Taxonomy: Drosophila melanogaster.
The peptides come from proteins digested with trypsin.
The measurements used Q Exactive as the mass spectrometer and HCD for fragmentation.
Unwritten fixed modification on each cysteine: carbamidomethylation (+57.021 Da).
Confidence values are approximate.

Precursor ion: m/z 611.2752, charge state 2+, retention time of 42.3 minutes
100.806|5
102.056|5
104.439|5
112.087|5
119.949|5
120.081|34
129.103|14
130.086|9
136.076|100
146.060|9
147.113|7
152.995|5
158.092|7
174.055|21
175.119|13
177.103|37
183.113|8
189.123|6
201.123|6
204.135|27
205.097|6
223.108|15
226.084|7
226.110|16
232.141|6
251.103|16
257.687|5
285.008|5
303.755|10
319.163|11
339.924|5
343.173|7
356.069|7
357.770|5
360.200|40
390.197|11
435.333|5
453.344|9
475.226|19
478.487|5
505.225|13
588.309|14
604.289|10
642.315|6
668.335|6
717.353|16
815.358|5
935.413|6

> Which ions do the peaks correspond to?
imm. F 120.08
y1-H2O 129.10
y1-NH3 130.09
imm. Y 136.08
y1 147.11
a2 177.10
y2 204.14
b2 205.10
internal-YS-CO 223.11
internal-YS 251.10
y3 319.16
y4 390.20
y5 505.23
y6 604.29

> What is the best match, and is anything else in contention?
GFYSYVDADGK [99%]

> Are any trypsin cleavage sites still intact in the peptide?
No missed cleavages.